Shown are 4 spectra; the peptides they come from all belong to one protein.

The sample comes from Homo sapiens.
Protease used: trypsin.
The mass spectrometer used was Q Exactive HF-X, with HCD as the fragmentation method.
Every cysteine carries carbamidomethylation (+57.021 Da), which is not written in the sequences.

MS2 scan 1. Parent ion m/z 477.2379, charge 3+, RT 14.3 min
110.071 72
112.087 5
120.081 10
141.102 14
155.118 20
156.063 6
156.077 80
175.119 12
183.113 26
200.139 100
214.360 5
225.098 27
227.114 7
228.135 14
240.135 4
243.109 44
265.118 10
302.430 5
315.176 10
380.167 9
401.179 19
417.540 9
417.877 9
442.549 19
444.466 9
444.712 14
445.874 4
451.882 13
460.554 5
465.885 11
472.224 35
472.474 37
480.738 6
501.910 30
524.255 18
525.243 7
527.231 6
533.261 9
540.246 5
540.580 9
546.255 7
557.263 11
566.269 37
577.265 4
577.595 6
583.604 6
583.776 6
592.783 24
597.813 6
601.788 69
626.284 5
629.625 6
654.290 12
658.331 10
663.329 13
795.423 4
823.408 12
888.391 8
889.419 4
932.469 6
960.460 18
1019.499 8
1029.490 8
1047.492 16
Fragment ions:
y1 +H: 156.077
y2 +S: 243.109
y3 +H: 380.167
y4 +F: 527.231
y7 +PYT: 888.391
y9++ +SR: 566.269
y10++ +A: 601.788
y11++ +L: 658.331
b2 +NL: 228.135
y2-H2O: 225.098
y9-H2O++: 557.263
y10-H2O++: 592.783
a2: 200.139
int YT: 265.118
int ASR: 315.176
immonium H: 110.071
immonium R-NH3: 112.087
immonium F: 120.081
Best hit: NLASRPYTFHSH
ID confidence: 0.99

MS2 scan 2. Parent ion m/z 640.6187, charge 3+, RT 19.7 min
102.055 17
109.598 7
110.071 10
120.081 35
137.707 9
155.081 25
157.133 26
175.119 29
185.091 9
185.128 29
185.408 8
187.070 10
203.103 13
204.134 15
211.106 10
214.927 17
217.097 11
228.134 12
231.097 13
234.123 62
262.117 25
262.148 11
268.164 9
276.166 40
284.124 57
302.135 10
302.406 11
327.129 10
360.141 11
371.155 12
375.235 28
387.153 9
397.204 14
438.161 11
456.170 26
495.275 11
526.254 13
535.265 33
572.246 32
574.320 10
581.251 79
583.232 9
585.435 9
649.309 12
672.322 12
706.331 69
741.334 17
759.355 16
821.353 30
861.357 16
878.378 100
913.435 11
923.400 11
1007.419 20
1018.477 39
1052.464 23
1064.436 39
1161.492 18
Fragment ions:
y1 +R: 175.119
y2 +T: 276.166
y3 +V: 375.235
y4 +C: 535.265
y5 +N: 649.309
y6 +G: 706.331
y7 +D: 821.353
y8 +G: 878.378
y9 +E: 1007.419
y10 +G: 1064.436
y11 +P: 1161.492
y11++: 581.251
b2 +LA: 185.128
b6: 672.322
b7 +S: 759.355
y8-NH3: 861.357
y11-H2O++: 572.246
b3-H2O: 268.164
b4-H2O: 397.204
b5-H2O: 526.254
b7-H2O: 741.334
a2: 157.133
int PG: 155.081
int SP: 185.091
int GE: 187.070
int TE-CO: 203.103
int TE: 231.097
int PGE: 284.124
int ATE: 302.135
int TEE: 360.141
int SPGE: 371.155
int EEQ: 387.153
int PGEGD: 456.170
immonium E: 102.055
Best hit: LATEEQSPGEGDGNCVTR
ID confidence: 0.99

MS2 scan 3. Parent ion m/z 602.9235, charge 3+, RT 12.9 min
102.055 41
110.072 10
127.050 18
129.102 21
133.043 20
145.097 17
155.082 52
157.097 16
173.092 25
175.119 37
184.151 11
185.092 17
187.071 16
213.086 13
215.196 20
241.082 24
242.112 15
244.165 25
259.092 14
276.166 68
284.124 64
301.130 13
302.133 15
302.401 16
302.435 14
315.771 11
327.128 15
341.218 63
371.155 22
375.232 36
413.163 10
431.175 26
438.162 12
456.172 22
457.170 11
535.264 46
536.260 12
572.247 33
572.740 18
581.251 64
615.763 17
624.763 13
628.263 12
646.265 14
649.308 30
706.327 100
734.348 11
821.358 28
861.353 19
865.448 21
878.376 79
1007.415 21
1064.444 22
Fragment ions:
y1 +R: 175.119
y2 +T: 276.166
y3 +V: 375.232
y4 +C: 535.264
y5 +N: 649.308
y6 +G: 706.327
y7 +D: 821.358
y8 +G: 878.376
y9 +E: 1007.415
y10 +G: 1064.444
y11++ +P: 581.251
y12++ +S: 624.763
b2 +AT: 173.092
b3 +E: 302.133
b4 +E: 431.175
b6 +QS: 646.265
y8-NH3: 861.353
y11-H2O++: 572.247
y11-NH3++: 572.740
y12-H2O++: 615.763
b2-H2O: 155.082
b3-H2O: 284.124
b4-H2O: 413.163
b6-H2O: 628.263
a2: 145.097
int SP-CO: 157.097
int SP: 185.092
int GE: 187.071
int EE-H2O: 241.082
int SPG: 242.112
int EE: 259.092
int SPGE: 371.155
int PGEGD: 456.172
immonium E: 102.055
immonium C(cam): 133.043
Best hit: ATEEQSPGEGDGNCVTR
ID confidence: 0.99

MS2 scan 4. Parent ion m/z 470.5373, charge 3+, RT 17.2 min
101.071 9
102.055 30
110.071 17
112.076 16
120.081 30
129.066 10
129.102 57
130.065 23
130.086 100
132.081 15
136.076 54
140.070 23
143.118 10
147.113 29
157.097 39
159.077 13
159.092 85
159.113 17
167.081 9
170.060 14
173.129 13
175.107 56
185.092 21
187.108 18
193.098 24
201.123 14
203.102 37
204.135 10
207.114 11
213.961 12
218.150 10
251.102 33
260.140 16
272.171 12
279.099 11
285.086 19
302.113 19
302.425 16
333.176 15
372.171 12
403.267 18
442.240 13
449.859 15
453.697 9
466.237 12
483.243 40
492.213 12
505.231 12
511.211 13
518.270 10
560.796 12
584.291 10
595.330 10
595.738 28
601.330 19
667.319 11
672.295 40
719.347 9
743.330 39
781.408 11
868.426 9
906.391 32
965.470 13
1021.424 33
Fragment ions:
y1 +K: 147.113
y3 +GE: 333.176
y6 +SDH: 672.295
y7 +A: 743.330
y7++: 372.171
y8 +Y: 906.391
y8++: 453.697
y9 +D: 1021.424
y9++: 511.211
b2 +TT: 203.102
y1-H2O: 129.102
y1-NH3: 130.086
y10-NH3++: 595.738
b2-H2O: 185.092
a2: 175.107
int AS: 159.077
int DY-CO: 251.102
int DY: 279.099
int WD: 302.113
immonium E: 102.055
immonium H: 110.071
immonium Y: 136.076
immonium W: 159.092
Best hit: TTWDYASDHGEK
ID confidence: 0.99

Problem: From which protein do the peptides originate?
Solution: Ceruloplasmin (CP, P00450).

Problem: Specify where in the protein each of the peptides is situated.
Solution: TTWDYASDHGEK (31-42), NLASRPYTFHSH (111-122), LATEEQSPGEGDGNCVTR (160-177), ATEEQSPGEGDGNCVTR (161-177).

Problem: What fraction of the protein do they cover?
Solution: Covered residues: 42/1065 (4%).